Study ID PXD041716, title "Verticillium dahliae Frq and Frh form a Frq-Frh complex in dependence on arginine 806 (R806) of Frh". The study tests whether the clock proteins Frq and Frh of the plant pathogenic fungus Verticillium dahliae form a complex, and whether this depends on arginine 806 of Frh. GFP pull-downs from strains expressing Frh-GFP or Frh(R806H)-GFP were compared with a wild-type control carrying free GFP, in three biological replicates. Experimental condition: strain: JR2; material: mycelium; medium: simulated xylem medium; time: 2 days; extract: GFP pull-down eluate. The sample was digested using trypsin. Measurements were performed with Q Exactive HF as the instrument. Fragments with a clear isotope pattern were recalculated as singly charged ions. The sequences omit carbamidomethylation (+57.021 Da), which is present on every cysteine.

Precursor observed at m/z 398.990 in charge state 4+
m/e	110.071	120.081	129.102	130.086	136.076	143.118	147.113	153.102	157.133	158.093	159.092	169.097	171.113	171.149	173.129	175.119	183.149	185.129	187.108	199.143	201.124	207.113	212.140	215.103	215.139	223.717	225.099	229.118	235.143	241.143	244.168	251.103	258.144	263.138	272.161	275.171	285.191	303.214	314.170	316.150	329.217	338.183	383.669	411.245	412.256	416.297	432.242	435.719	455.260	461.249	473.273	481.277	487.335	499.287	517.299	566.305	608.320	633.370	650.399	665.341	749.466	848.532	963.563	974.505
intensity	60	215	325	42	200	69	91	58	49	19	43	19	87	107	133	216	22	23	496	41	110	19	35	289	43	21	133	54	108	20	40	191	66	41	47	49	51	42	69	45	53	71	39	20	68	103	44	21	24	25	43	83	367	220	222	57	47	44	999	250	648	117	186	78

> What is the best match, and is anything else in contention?
  KTVTSLDVVYALKR: 99%

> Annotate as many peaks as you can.
136.076,imm. Y
157.133,int AL-CO
158.093,y(1)-NH3
171.149,int VV-CO
173.129,int TV-CO
175.119,y(1)
185.129,int AL
187.108,int DV-CO
199.143,int VV
201.124,int TV
212.140,b(2)-H2O
215.103,int DV
229.118,int LD
235.143,int VY-CO
244.168,y(4)++
263.138,int VY
303.214,y(2)
314.170,int DVV
316.150,int SLD
329.217,b(3)
412.256,b(4)-H2O
416.297,y(3)
473.273,y(8)-H2O++
487.335,y(4)
499.287,b(5)-H2O
517.299,b(5)
633.370,y(5)-NH3
650.399,y(5)
749.466,y(6)
848.532,y(7)
963.563,y(8)